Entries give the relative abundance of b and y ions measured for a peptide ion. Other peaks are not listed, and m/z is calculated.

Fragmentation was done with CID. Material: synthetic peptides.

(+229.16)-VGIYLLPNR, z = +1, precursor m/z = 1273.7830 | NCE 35
-----
[386.260, 8] <b2>
[499.344, 19] <b3>
[612.383, 3] <y5>
[662.407, 48] <b4>
[775.446, 86] <y6>
[888.530, 100] <y7>
[945.552, 3] <y8>
[985.628, 1] <b7>
[1099.671, 18] <b8>
-----

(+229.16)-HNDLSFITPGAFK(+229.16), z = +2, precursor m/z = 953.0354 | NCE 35
-----
[367.229, 10] <b1>
[376.276, 18] <y1>
[481.272, 4] <b2>
[523.344, 20] <y2>
[579.311, 3] <b8 2+>
[594.381, 5] <y3>
[596.299, 82] <b3>
[651.403, 5] <y4>
[656.348, 1] <b10 2+>
[709.383, 19] <b4>
[748.456, 100] <y5>
[796.415, 15] <b5>
[849.503, 47] <y6>
[943.484, 43] <b6>
[962.587, 10] <y7>
[1056.568, 33] <b7>
[1109.656, 14] <y8>
[1157.615, 24] <b8>
[1196.688, 21] <y9>
[1254.668, 1] <b9>
[1309.772, 44] <y10>
[1311.689, 5] <b10>
[1382.727, 4] <b11>
[1424.799, 7] <y11>
[1529.795, 8] <b12>
[1538.842, 5] <y12>
-----

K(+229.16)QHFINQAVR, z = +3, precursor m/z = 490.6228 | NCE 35
-----
[175.119, 7] <y1>
[243.666, 2] <b2 2+>
[274.187, 2] <y2>
[294.167, 8] <y5 2+>
[312.195, 100] <b3 2+>
[345.224, 5] <y3>
[385.729, 88] <b4 2+>
[424.243, 11] <y7 2+>
[442.271, 45] <b5 2+>
[473.283, 42] <y4>
[486.324, 44] <b2>
[499.293, 4] <b6 2+>
[563.322, 10] <b7 2+>
[587.326, 40] <y5>
[598.841, 14] <b8 2+>
[623.383, 14] <b3>
[648.375, 24] <b9 2+>
[700.410, 77] <y6>
[847.478, 36] <y7>
[984.537, 2] <y8>
-----

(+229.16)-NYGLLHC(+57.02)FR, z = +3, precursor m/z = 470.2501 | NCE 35
-----
[175.119, 4] <y1>
[310.142, 96] <y4 2+>
[322.187, 11] <y2>
[344.213, 5] <b1>
[366.684, 39] <y5 2+>
[423.226, 6] <y6 2+>
[451.737, 6] <y7 2+>
[482.218, 72] <y3>
[507.276, 6] <b2>
[533.269, 2] <y8 2+>
[544.281, 11] <b7 2+>
[564.298, 44] <b3>
[617.816, 9] <b8 2+>
[619.277, 100] <y4>
[677.382, 90] <b4>
[732.361, 16] <y5>
[790.466, 54] <b5>
[845.445, 1] <y6>
-----

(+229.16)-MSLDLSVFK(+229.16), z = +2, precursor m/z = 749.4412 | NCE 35
-----
[361.211, 10] <b1>
[376.276, 16] <y1>
[448.243, 13] <b2>
[523.344, 33] <y2>
[561.327, 10] <b3>
[622.413, 14] <y3>
[676.354, 100] <b4>
[709.445, 28] <y4>
[789.438, 17] <b5>
[822.529, 86] <y5>
[876.470, 20] <b6>
[937.556, 24] <y6>
[975.538, 13] <b7>
[1050.640, 10] <y7>
[1122.607, 12] <b8>
[1137.672, 26] <y8>
-----